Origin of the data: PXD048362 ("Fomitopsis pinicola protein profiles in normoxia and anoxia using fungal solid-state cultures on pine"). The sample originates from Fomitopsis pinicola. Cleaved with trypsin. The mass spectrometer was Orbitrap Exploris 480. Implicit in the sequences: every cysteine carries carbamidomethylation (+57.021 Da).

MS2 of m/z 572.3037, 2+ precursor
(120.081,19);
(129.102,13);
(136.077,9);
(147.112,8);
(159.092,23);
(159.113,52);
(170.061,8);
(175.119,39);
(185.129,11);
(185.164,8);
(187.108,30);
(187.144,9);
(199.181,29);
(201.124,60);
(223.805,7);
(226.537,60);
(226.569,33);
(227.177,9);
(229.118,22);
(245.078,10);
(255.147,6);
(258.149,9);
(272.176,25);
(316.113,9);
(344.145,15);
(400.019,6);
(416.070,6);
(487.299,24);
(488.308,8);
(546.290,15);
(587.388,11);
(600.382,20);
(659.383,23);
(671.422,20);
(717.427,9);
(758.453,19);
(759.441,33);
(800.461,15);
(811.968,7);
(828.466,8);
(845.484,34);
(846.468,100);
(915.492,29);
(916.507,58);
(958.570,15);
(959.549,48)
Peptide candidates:
1. DLDEAIALQR - 99%
Mods: none
Calculated mass: 1142.5932 Da
Error: -0.3 ppm
Share of listed intensity explained: 24%
Cleavages seen: 6 of 9
Measured neutral mass: 1142.593 Da
Stretches of unproven order: D1-L2, A7-Q9
Marked peaks:
  175.119 y1
  201.124 a2
  229.118 b2
  316.113 internal DEA
  344.145 b3
  487.299 y4
  600.382 y5
  671.422 y6
  800.461 y7
  915.492 y8